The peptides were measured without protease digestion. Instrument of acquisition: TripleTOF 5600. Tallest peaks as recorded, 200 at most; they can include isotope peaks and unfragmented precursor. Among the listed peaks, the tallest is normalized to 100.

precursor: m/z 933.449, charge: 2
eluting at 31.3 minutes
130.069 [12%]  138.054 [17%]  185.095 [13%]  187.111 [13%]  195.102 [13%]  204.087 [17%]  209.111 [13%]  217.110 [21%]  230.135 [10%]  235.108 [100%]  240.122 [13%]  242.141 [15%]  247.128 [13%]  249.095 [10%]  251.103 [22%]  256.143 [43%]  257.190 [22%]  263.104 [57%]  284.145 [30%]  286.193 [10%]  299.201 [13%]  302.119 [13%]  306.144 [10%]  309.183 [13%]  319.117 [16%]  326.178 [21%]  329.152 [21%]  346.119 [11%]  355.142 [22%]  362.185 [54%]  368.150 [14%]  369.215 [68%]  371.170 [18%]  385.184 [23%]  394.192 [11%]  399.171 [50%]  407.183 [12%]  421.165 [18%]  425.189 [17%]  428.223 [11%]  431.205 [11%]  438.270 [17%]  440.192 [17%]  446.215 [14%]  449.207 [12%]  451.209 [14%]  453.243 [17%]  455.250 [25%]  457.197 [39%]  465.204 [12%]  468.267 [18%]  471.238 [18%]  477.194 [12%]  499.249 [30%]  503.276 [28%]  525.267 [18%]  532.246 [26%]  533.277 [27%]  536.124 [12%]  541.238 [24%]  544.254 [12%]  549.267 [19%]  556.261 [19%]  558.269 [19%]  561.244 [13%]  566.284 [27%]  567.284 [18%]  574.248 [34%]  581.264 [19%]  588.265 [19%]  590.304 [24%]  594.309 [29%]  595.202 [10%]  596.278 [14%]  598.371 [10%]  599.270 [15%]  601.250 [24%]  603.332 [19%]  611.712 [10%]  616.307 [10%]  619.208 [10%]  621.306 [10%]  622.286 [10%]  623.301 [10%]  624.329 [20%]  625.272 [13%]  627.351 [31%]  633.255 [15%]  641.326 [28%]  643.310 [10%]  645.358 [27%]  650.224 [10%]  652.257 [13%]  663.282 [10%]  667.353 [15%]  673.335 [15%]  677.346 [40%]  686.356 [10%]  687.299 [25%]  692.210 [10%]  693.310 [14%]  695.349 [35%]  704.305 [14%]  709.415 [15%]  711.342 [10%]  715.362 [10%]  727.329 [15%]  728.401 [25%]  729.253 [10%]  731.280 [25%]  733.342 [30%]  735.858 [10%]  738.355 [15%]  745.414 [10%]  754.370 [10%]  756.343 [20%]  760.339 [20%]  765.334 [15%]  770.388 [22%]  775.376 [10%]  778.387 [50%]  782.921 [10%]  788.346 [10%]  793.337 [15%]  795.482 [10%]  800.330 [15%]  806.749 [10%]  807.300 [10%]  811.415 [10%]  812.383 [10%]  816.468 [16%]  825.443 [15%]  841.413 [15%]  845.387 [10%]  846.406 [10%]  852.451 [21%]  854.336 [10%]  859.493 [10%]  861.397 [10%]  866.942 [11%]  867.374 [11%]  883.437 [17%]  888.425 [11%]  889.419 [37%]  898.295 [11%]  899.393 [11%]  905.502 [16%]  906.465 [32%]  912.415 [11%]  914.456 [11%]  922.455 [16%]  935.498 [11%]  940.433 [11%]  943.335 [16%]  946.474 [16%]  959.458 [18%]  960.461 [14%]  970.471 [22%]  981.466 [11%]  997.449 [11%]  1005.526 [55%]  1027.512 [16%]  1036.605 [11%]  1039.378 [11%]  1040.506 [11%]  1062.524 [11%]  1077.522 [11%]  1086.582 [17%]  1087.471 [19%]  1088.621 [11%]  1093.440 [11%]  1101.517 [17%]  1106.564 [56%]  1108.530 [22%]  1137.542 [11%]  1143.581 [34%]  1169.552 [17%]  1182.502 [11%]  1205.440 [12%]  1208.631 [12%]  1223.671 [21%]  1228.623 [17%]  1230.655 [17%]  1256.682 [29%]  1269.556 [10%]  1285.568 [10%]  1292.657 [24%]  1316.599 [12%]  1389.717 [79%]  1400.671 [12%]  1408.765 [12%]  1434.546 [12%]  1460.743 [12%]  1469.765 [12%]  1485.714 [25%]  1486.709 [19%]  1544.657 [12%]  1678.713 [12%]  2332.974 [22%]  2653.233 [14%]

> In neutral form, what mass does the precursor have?
1864.883 Da. Working: subtract the proton mass 1.00728 from the m/z, then multiply by 2.

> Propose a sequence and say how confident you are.
DFVDPWTVQTSSAKGID
Confidence in the match: confident, 99%

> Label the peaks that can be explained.
| m/z | ion |
|---|---|
| 247.128 | y2 |
| 503.276 | y5 |
| 590.304 | y6 |
| 677.346 | y7 |
| 778.387 | y8 |
| 906.465 | y9 |
| 1005.526 | y10 |
| 1106.564 | y11 |
| 1292.657 | y12 |
| 1389.717 | y13 |
| 695.349 | y13^2 |
| 263.104 | b2 |
| 477.194 | b4 |
| 574.248 | b5 |
| 760.339 | b6 |
| 866.942 | b16^2 |
| 888.425 | y9-18 |
| 889.419 | y9-17 |
| 686.356 | y13-18^2 |
| 235.108 | a2 |
| 385.184 | internal PWT |

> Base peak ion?
The signal at m/z 235.108 corresponds to a2, namely the first 2 residues (DF), charge 1+, minus CO.

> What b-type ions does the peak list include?
b2, b4, b5, b6 and b16.